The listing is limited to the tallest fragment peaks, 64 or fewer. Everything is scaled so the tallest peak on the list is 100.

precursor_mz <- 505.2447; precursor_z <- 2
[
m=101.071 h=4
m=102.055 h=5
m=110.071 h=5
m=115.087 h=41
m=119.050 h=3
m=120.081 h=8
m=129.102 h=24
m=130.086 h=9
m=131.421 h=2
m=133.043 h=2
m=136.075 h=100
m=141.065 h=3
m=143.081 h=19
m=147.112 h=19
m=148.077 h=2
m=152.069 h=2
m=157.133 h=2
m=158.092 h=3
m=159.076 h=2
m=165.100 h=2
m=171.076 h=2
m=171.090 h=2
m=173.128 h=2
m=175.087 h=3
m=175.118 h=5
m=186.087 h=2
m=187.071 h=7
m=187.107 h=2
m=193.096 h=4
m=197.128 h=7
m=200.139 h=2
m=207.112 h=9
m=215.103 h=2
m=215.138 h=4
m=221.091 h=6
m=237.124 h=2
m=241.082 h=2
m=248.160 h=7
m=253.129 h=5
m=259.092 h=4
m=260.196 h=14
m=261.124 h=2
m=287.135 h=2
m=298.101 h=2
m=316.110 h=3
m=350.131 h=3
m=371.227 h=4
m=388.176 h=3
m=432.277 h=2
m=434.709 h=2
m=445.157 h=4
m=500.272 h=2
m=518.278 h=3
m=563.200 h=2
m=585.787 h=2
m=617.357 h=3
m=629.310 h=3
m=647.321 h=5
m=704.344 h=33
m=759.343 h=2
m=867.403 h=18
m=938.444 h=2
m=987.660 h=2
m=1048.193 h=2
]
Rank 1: AAYGEEELK
Assignment confidence: 99%
Precursor error: -1.5 ppm
Bond coverage: 7 of 8
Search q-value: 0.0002
Residues the ladder does not order: none
Peak labels:
m/z 147.112: y1
m/z 260.196: y2
m/z 518.278: y4
m/z 647.321: y5
m/z 704.344: y6
m/z 867.403: y7
m/z 938.444: y8
m/z 143.081: b2
m/z 129.102: y1-18
m/z 130.086: y1-17
m/z 371.227: y3-18
m/z 500.272: y4-18
m/z 629.310: y5-18
m/z 115.087: a2
m/z 159.076: int(GE-28)
m/z 187.071: int(GE)
m/z 193.096: int(YG-28)
m/z 221.091: int(YG)
m/z 241.082: int(EE-18)
m/z 259.092: int(EE)
m/z 298.101: int(GEE-18)
m/z 316.110: int(GEE)
m/z 350.131: int(YGE)
m/z 445.157: int(GEEE)
m/z 102.055: immonium E
m/z 136.075: immonium Y

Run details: Source organism: Salmo salar. Sample details: material: blood serum. Enzymatic digestion was performed using trypsin. Recorded with HCD fragmentation (instrument: Q Exactive).